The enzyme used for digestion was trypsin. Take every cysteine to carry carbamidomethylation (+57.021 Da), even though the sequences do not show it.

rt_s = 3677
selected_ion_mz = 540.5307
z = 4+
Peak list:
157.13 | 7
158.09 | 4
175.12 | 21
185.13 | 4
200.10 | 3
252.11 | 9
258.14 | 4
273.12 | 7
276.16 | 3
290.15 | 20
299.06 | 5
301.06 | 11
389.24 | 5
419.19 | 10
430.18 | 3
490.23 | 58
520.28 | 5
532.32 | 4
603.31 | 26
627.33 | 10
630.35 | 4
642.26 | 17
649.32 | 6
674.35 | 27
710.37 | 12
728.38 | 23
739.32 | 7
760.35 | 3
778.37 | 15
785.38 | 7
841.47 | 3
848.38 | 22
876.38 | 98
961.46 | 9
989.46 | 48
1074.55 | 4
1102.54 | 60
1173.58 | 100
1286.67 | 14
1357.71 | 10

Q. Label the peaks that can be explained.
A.
mz,ion
157.13,int. LA-CO
158.09,y1-NH3
175.12,y1
185.13,int. LA
200.10,int. AQ
252.11,b2
273.12,y2-NH3
290.15,y2
419.19,y3
430.18,b7-NH3++
490.23,y4
520.28,y10-H2O++
532.32,int. PHILA
603.31,y5
642.26,b5
674.35,y6
739.32,b6
785.38,y7-NH3
848.38,a7
876.38,b7
961.46,a8
989.46,b8
1074.55,a9
1102.54,b9
1173.58,b10
1286.67,b11
1357.71,b12

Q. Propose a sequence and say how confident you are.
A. HNFNEPHILAIAQAIAEDR
Confidence: 0.99

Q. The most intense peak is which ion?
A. m/z 1173.58 corresponds to b10, i.e. the first 10 residues (HNFNEPHILA), charge 1+.

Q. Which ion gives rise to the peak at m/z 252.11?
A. The peak at m/z 252.11 is the ion b2, which here means the first 2 residues (HN), charge 1+.